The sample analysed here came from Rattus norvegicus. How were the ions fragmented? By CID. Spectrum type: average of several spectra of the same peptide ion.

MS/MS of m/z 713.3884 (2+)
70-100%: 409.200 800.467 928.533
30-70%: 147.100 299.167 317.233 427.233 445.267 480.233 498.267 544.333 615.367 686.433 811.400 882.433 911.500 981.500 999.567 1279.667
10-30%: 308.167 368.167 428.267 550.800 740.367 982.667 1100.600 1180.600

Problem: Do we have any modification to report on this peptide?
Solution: Yes, report cyclisation to pyroglutamate on Q1.

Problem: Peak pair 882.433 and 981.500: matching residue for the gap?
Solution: The peaks are 99.067 apart, matching valine (V) with residue mass 99.068.

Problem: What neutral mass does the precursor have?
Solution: 1424.762 Da, the result of (m/z minus 1.00728) times 2.

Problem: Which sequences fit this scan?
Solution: Q[Gln->pyro-Glu]TITAQNAAVQAVK (confident)

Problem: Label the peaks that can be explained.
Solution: 409.200 b4-H2O, 800.467 y8, 928.533 y9, 480.233 b5-H2O, 811.400 b8, 427.233 b4, 445.267 y4, 615.367 y6, 999.567 y10, 686.433 y7, 544.333 y5, 1279.667 b13, 911.500 y9-NH3, 498.267 b5, 981.500 b10, 882.433 b9, 299.167 int(AVQ), 1100.600 y11, 740.367 b7, 550.800 y11 2+, 308.167 b3-H2O, 1180.600 b12, 428.267 y4-NH3

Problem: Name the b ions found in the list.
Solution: b4, b5, b7, b8, b9, b10, b12 and b13.

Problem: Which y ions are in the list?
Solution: y4, y5, y6, y7, y8, y9, y10 and y11.

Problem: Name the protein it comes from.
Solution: MICOS complex subunit Mic60 (Immt, Q3KR86), residues 189 to 202.